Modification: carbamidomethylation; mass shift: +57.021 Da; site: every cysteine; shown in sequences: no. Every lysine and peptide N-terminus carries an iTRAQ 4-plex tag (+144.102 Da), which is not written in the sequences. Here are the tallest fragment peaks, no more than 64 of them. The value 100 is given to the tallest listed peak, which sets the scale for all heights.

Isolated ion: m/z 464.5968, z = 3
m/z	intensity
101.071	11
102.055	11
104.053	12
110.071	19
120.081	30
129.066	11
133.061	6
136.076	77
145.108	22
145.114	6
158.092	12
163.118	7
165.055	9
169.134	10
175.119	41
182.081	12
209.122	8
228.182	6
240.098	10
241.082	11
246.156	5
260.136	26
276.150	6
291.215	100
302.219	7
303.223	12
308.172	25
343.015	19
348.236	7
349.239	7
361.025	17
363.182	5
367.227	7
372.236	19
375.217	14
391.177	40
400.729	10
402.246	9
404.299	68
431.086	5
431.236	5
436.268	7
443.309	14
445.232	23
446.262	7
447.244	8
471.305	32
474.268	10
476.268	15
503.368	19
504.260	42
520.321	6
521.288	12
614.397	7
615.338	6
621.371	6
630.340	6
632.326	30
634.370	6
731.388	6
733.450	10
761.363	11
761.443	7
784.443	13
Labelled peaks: 291.22 y1+ | 404.30 y2+ | 504.26 b3+ | 391.18 b2+ | 632.33 b4+ | 260.14 b1+ | 145.11 whole tag | 503.37 y3+ | 476.27 a3+ | 104.05 imm M | 761.36 b5+ | 101.07 imm Q | 102.06 imm E | 614.40 y4-NH3+ | 363.18 a2+
Likeliest peptide: DMLQEQVLK
P(correct): 99%
Other possibilities: none in contention
Mods: only the fixed ones; Mass error: -3.4 ppm; Matched intensity: 40%; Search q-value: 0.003; Protein: Interferon-inducible GTPase 5 (Irgc, Q8C262); Location: 260-268; Protein's organism: Mus musculus; Measured neutral mass: 1390.769 Da; Order taken from the database: none

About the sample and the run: The origin of the sample is Mus musculus. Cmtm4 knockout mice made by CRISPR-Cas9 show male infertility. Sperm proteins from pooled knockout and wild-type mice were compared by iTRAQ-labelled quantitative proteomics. The sample: material: sperm; itraq mix: Cmtm4 knockout and wild type. The protein sample was treated with trypsin for digestion. Acquisition instrument: Q Exactive.